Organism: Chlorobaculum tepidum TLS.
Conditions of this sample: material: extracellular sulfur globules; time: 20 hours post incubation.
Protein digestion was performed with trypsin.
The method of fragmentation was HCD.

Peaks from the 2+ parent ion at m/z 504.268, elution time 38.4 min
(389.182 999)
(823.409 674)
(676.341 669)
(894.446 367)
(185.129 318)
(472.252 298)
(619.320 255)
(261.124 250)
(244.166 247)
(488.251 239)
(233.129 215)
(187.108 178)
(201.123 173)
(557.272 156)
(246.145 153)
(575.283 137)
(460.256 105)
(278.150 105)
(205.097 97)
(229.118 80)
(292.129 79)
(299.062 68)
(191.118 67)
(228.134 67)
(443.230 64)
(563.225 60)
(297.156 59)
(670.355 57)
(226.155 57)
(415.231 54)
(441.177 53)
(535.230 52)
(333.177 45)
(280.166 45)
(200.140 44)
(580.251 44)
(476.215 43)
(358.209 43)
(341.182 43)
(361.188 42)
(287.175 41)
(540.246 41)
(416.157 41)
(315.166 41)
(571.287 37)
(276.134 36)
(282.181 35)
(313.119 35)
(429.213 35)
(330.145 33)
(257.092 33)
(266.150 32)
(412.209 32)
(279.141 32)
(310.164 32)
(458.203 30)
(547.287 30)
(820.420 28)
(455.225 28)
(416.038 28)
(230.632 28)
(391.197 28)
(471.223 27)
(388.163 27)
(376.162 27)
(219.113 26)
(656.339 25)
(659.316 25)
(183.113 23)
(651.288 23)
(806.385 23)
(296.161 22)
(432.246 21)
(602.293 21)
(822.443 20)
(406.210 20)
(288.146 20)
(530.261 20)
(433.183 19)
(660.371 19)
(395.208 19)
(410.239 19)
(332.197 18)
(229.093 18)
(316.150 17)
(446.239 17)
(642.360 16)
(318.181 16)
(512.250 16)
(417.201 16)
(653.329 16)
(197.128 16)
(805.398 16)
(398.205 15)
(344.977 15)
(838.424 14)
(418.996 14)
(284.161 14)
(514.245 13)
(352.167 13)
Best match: IAFGFGGNPK
P(correct): 99%
PTMs: none
Molecular formula: C48H70N12O12
Calculated mass: 1006.5236 Da
Bonds covered: 8 of 9
Taxon: Chlorobaculum tepidum
Precursor neutral mass: 1006.521 Da
Residues the ladder does not order: P9-K10
Assignments:
185.129,b2
226.155,y2-H2O
229.093,GGN internal
244.166,y2
276.134,AFG internal
310.164,y6 2+
332.197,b3
341.182,y3-NH3
352.167,FGF internal
358.209,y3
376.162,FGGN internal
398.205,y4-NH3
412.209,y8 2+
415.231,y4
455.225,y5-NH3
472.252,y5
602.293,y6-NH3
619.320,y6
659.316,y7-NH3
676.341,y7
806.385,y8-NH3
823.409,y8
894.446,y9